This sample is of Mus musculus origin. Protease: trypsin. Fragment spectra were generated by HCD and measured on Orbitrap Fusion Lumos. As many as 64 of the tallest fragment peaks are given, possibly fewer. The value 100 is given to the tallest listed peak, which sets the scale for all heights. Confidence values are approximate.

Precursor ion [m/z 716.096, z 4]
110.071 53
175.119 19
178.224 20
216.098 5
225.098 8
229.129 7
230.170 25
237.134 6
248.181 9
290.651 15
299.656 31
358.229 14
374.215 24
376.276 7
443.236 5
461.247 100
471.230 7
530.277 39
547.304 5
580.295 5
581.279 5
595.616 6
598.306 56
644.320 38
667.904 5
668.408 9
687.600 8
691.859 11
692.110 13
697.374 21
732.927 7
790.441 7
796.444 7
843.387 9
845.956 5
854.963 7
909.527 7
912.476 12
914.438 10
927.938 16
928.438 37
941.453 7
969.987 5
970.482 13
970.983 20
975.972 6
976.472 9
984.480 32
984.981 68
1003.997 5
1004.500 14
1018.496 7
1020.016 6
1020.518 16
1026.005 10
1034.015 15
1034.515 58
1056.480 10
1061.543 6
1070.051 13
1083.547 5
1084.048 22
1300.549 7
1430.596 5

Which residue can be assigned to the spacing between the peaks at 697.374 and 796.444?
The separation is 99.070, consistent with valine (V) at residue mass 99.068.

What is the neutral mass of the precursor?
Computed: 2860.355 Da. Method: (m/z − 1.00728) × 4.

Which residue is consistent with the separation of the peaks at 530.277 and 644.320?
Here the gap is 114.043, a match for asparagine (N) with its residue mass of 114.043.

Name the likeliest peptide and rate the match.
{"(+229.16)-QGDNIS(+79.97)DDEDEVRVALVVHSGAAR": 0.99}

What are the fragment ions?
110.071 is immonium H | 175.119 is y1 | 216.098 is int. SGA | 225.098 is int. HS | 229.129 is y2-NH3 | 230.170 is whole tag | 237.134 is int. VH | 290.651 is y6-H2O^2 | 299.656 is y6^2 | 358.229 is b1 | 374.215 is y4 | 443.236 is y5-H2O | 461.247 is y5 | 530.277 is b3 | 580.295 is y6-H2O | 581.279 is y6-NH3 | 598.306 is y6 | 644.320 is b4 | 667.904 is y13^2 | 697.374 is y7 | 796.444 is y8 | 909.527 is y9 | 927.938 is b15-H3PO4^2 | 941.453 is b7-H3PO4 | 984.480 is b16-H3PO4^2 | 984.981 is b16-H3PO4^2+i | 1003.997 is y19-H3PO4^2 | 1034.015 is b17-H3PO4^2 | 1056.480 is b8-H3PO4 | 1083.547 is b18-H3PO4^2 | 1300.549 is b10-H3PO4

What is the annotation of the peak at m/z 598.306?
At m/z 598.306 the ion is y6, which denotes the last 6 residues (HSGAAR), charge 1+.

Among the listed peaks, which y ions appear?
y1, y4, y5, y6, y7, y8, y9 and y13.

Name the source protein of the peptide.
Syntaxin-4 (Stx4, P70452), residues 10 to 33 (shared; other genes: 1).

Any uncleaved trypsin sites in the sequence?
The enzyme failed to cut after R13, giving a count of 1.